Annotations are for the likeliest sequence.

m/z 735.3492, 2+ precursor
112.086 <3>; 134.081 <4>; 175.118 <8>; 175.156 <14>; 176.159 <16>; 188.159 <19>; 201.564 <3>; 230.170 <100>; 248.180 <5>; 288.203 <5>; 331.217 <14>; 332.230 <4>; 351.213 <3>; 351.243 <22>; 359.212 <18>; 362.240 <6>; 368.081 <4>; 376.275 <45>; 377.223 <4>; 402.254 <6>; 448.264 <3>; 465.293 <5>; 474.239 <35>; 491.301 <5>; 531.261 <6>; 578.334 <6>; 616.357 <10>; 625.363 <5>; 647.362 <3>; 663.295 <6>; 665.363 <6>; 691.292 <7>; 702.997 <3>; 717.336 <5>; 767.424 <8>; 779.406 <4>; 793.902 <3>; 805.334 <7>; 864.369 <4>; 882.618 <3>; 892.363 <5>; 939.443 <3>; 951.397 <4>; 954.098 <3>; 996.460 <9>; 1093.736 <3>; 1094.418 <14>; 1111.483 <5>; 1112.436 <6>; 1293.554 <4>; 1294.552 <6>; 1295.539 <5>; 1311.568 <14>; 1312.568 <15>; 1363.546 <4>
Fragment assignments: 376.275 -> y1 +K(+229.16), 491.301 -> y2 +D, 578.334 -> y3 +S, 665.363 -> y4 +S, 779.406 -> y5 +N, 939.443 -> y6 +C(+57.02), 996.460 -> y7 +G, 1111.483 -> y8 +D, 359.212 -> b1 +(+229.16)-E, 474.239 -> b2 +D, 531.261 -> b3 +G, 691.292 -> b4 +C(+57.02), 805.334 -> b5 +N, 892.363 -> b6 +S, 1094.418 -> b8 +SD, 647.362 -> y4-H2O, 331.217 -> a1, 663.295 -> a4, 864.369 -> a6, 230.170 -> cleaved tag
Sequence: (+229.16)-EDGC(+57.02)NSSDK(+229.16)
Match probability: 0.99
Alternative assignments: none found
Modified residues: a TMT 6/10/11-plex tag on the N-terminus, carbamidomethylation on C4 and a TMT 6/10/11-plex tag on K9
Monoisotopic mass: 1468.6870 Da
Mass error: -2.1 ppm
Explained intensity: 56%
Backbone bonds with an ion: 8 of 8
Species: Homo sapiens

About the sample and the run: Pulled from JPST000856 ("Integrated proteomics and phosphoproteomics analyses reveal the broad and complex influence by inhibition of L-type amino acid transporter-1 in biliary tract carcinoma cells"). Derived from Homo sapiens. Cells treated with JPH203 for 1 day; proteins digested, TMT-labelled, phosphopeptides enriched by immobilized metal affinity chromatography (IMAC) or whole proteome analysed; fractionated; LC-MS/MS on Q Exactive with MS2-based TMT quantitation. Experimental condition: strain: KKU-213; material: biliary tract cancer cells; extract: whole proteome. Proteins were digested with trypsin. These spectra were measured on Q Exactive.